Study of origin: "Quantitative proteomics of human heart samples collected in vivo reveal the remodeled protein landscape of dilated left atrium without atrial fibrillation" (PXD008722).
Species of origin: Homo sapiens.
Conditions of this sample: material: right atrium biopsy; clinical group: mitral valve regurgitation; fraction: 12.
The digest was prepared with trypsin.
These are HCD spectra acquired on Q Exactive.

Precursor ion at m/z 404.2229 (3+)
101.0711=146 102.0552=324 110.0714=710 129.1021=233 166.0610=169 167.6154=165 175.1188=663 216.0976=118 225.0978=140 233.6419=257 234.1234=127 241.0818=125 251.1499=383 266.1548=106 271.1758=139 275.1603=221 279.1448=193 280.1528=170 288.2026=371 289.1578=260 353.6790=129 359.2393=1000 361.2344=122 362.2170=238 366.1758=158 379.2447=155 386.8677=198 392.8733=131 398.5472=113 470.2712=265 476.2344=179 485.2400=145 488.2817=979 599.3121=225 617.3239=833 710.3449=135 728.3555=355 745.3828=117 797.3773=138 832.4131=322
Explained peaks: 175.12 y1; 288.20 y2; 359.24 y3; 488.28 y4; 617.32 y5; 745.38 y6; 832.41 y7; 485.24 y8++; 379.24 b3; 233.64 b4++; 271.18 y2-NH3; 470.27 y4-H2O; 599.31 y5-H2O; 728.36 y6-NH3; 476.23 y8-H2O++; 361.23 b3-H2O; 362.22 b3-NH3; 289.16 b5-NH3++; 353.68 b6-NH3++; 398.55 p-NH3+++; 216.10 int(SQ); 225.10 int(HS); 251.15 int(IH); 101.07 imm. Q; 102.06 imm. E; 110.07 imm. H
Peptide call: KIHSQEEALR
Confidence: secure
Modified residues: none
Monoisotopic mass: 1209.6466 Da
Mass error: +0.2 ppm
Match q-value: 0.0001
Species: Homo sapiens
Observed mass: 1209.647 Da
Stretches of unproven order: K1-I2